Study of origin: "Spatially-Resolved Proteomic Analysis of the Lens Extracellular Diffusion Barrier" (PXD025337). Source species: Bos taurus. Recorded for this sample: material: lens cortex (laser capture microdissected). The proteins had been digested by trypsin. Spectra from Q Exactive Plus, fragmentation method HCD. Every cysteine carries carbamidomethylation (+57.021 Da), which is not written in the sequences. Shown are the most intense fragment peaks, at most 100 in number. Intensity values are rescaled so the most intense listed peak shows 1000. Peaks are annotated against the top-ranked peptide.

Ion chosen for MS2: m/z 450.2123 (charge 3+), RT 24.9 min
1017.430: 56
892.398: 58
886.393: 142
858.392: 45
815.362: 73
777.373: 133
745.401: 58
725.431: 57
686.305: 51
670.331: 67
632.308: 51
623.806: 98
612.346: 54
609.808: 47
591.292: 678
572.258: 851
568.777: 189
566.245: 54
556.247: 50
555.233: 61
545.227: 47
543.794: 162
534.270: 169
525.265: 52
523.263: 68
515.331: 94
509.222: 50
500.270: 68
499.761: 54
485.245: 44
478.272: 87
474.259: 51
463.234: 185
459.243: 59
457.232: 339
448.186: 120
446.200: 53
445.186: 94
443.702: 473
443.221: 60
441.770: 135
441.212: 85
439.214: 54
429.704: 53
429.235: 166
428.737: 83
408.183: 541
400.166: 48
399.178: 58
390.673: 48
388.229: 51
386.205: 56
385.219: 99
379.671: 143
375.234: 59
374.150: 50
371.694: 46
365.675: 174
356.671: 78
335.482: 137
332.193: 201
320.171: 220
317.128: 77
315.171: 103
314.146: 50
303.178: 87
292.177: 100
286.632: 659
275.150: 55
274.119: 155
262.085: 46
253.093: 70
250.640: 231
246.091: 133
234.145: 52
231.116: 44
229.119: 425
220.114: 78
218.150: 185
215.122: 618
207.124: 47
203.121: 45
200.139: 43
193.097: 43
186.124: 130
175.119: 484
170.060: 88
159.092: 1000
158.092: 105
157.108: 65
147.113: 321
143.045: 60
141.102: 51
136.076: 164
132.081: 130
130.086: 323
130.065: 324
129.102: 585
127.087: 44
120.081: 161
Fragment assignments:
- 147.113: y1
- 218.150: y2
- 332.193: y3
- 463.234: y4
- 534.270: y5
- 591.292: y6
- 777.373: y7
- 892.398: y8
- 320.171: b2
- 457.232: b3
- 229.119: b3²⁺
- 572.258: b4
- 286.632: b4²⁺
- 379.671: b5²⁺
- 815.362: b6
- 408.183: b6²⁺
- 886.393: b7
- 443.702: b7²⁺
- 1017.430: b8
- 509.222: b8²⁺
- 566.245: b9²⁺
- 129.102: y1-H2O
- 130.086: y1-NH3
- 200.139: y2-H2O
- 220.114: b3-H2O²⁺
- 555.233: b4-NH3
- 399.178: b6-H2O²⁺
- 292.177: a2
- 429.235: a3
- 246.091: internal-MN
- 253.093: internal-HD
- 317.128: internal-AMN
- 374.150: internal-GAMN
- 136.076: imm(Y)
- 159.092: imm(W)
Assignment: RYHDWGAMNAK (high, 99%)
Mass error: +0.6 ppm | Matched intensity: 58% | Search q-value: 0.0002 | From protein: Gamma-crystallin D (CRYGD, P08209) | Position in protein: 153-163 | Residues whose order the peaks leave open: R1-Y2